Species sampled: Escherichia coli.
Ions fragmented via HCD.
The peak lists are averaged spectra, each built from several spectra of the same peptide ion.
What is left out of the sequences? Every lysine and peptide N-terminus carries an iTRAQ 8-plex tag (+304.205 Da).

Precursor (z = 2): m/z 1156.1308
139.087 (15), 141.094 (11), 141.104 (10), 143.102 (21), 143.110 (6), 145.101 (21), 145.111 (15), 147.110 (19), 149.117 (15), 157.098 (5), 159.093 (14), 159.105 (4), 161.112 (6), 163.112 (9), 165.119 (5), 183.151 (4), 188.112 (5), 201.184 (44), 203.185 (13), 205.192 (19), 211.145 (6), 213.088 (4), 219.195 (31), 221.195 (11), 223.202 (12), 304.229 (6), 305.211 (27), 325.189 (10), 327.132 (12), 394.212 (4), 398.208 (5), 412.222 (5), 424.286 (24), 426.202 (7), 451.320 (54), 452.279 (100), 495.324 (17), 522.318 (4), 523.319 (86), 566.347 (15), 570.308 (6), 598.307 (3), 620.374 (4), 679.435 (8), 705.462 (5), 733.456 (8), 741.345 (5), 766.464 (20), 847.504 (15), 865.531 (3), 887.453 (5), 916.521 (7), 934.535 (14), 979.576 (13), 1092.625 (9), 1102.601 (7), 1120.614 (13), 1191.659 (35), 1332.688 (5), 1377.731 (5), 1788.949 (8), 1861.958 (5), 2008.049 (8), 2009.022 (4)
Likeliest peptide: FAPLNSWPDNVSLDK
Confidence in the match: firm
Other possibilities: none close
Modified residues: only the fixed ones; Bond coverage: 13 of 14; Protein match: Catalase-peroxidase (katG, P13029); Organism: Escherichia coli
Peak identities:
immonium W	159.093
PL-CO internal	183.151
PL internal	211.145
PD internal	213.088
intact tag	305.211
PLN internal	325.189
PDN internal	327.132
PLNS internal	412.222
a1	424.286
PDNV internal	426.202
y1	451.320
b1	452.279
a2	495.324
b2	523.319
y2	566.347
PLNSW internal	598.307
b3	620.374
y3	679.435
a4	705.462
b4	733.456
y4	766.464
b5	847.504
y5	865.531
b6-H2O	916.521
b6	934.535
y6	979.576
a7	1092.625
b7-H2O	1102.601
b7	1120.614
y8	1191.659
b9	1332.688
y9	1377.731
y13	1788.949